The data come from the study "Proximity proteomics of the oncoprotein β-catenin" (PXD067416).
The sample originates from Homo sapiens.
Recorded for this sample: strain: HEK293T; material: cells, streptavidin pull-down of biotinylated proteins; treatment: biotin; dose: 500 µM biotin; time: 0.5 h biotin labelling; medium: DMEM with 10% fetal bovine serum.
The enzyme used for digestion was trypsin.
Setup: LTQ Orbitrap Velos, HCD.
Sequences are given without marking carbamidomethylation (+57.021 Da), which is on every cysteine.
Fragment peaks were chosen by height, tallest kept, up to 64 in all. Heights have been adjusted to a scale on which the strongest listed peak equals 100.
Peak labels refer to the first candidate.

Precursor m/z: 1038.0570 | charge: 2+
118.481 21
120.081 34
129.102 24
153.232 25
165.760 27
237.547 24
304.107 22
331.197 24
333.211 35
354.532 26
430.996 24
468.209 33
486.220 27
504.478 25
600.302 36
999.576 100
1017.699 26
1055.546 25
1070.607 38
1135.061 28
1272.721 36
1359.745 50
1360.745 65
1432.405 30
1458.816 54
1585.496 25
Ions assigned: 129.102 -> y1-H2O, 333.211 -> y3, 486.220 -> b5-H2O, 999.576 -> y10, 1070.607 -> y11, 1272.721 -> y13, 1359.745 -> y14, 1360.745 -> y14 iso1, 1458.816 -> y15
Peptide call: SLSDTLVSTTAPSGIVNVSVK
Confidence in the match: probable
Formula: C89H155N23O33
Calculated monoisotopic mass: 2074.1158 Da
Matched intensity: 48%
Backbone bonds with an ion: 6 of 20
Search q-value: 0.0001
From protein: Protein TASOR 2 (TASOR2, Q5VWN6)
Protein positions: 1586-1606
Residues the ladder does not order: S1-L6, P12-V18, S19-K21